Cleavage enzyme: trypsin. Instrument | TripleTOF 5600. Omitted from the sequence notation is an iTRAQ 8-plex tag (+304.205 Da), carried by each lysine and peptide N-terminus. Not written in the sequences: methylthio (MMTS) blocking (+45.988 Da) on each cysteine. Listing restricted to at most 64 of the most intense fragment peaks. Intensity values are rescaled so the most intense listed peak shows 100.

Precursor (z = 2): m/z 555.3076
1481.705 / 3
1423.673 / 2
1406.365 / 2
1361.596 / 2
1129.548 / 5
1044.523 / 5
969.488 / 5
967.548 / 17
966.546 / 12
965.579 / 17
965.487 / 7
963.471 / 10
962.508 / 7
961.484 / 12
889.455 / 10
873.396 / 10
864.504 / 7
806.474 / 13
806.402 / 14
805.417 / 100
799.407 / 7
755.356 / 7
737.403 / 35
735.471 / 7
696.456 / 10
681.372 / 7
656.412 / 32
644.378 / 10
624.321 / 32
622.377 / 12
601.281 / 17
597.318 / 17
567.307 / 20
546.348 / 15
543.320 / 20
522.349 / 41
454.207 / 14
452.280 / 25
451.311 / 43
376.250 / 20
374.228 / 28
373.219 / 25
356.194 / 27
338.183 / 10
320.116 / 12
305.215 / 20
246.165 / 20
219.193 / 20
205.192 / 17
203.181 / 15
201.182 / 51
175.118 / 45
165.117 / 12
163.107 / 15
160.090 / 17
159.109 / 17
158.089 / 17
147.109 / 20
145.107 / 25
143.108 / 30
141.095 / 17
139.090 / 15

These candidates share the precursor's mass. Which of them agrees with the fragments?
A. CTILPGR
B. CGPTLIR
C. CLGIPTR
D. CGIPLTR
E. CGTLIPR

Answer: C, CLGIPTR.

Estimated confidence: 0.95
Labelled peaks: 175.118 y1; 373.219 y3; 543.320 y5; 656.412 y6; 454.207 b1; 624.321 b3; 737.403 b4; 356.194 y3-NH3